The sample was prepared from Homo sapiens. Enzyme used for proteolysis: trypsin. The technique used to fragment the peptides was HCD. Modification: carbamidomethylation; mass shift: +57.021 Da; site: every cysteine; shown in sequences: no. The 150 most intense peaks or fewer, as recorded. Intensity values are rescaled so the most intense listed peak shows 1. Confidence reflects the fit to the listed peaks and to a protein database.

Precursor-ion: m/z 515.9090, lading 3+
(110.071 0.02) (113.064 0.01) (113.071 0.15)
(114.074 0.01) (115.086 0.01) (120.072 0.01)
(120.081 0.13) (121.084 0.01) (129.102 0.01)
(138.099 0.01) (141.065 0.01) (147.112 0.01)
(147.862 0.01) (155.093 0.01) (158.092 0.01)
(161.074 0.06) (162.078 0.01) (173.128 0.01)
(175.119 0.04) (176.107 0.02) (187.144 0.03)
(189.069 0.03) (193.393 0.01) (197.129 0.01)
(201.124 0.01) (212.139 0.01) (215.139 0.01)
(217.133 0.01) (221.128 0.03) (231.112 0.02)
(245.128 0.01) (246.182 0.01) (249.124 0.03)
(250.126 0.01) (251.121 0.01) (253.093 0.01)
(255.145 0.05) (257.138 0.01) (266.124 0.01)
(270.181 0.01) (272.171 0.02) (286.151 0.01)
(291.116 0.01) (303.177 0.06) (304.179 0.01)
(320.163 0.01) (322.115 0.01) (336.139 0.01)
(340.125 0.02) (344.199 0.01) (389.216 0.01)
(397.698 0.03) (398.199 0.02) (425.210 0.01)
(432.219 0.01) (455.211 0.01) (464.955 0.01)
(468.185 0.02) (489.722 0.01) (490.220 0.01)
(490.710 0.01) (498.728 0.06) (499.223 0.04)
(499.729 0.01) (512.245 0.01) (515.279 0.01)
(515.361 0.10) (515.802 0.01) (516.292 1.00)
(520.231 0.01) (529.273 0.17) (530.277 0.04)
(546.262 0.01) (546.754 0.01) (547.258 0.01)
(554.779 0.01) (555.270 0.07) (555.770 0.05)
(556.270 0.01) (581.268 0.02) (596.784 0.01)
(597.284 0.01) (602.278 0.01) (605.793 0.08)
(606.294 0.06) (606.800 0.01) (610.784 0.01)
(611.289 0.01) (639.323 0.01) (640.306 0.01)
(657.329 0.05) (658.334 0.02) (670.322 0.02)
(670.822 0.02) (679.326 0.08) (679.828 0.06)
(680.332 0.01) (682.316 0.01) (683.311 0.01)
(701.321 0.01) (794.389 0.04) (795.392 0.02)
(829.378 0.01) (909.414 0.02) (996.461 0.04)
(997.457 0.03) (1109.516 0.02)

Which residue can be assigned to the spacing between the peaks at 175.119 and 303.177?
The residue matching the gap of 128.058 is glutamine (Q), residue mass 128.059.

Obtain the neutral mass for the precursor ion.
Mass (neutral) 1544.705 Da, computed as (m/z − 1.00728) × 3.

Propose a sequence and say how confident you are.
GMFTISDHQPEQR - near certain

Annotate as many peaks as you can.
110.07 is H immonium, 120.08 is F immonium, 121.08 is F immonium M+1, 158.09 is y1-NH3+, 161.07 is a2+, 162.08 is a2+ M+1, 173.13 is internal IS-CO, 175.12 is y1+, 187.14 is internal TI-CO, 189.07 is b2+, 197.13 is internal TI-H2O, 201.12 is internal IS, 215.14 is internal TI, 221.13 is internal FT-CO, 231.11 is internal FT-H2O, 249.12 is internal FT, 250.13 is internal FT M+1, 253.09 is internal DH, 266.12 is internal HQ, 286.15 is y2-NH3+, 303.18 is y2+, 304.18 is y2+ M+1, 320.16 is y5-H2O++, 322.12 is internal SDH-H2O, 336.14 is b3+, 340.13 is internal SDH, 397.70 is y6++, 398.20 is y6++ M+1, 432.22 is y3+, 455.21 is y7++, 468.19 is internal SDHQ, 489.72 is y8-H2O++, 498.73 is y8++, 512.25 is y4-NH3+, 529.27 is y4+, 530.28 is y4+ M+1, 546.26 is y9-H2O++, 546.75 is y9-NH3++, 547.26 is y9-NH3++ M+1, 555.27 is y9++, 555.77 is y9++ M+1, 556.27 is y9++ M+2, 596.78 is y10-H2O++, 597.28 is y10-NH3++, 605.79 is y10++, 606.29 is y10++ M+1, 606.80 is y10++ M+2, 639.32 is y5-H2O+, 640.31 is y5-NH3+, 657.33 is y5+, 658.33 is y5+ M+1, 670.32 is y11-H2O++, 670.82 is y11-H2O++ M+1, 679.33 is y11++, 679.83 is y11++ M+1, 680.33 is y11++ M+2, 794.39 is y6+, 795.39 is y6+ M+1, 909.41 is y7+

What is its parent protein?
Pericentrin (PCNT, O95613), residues 170 to 182.

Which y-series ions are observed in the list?
y1, y2, y3, y4, y5, y6, y7, y8, y9, y10 and y11.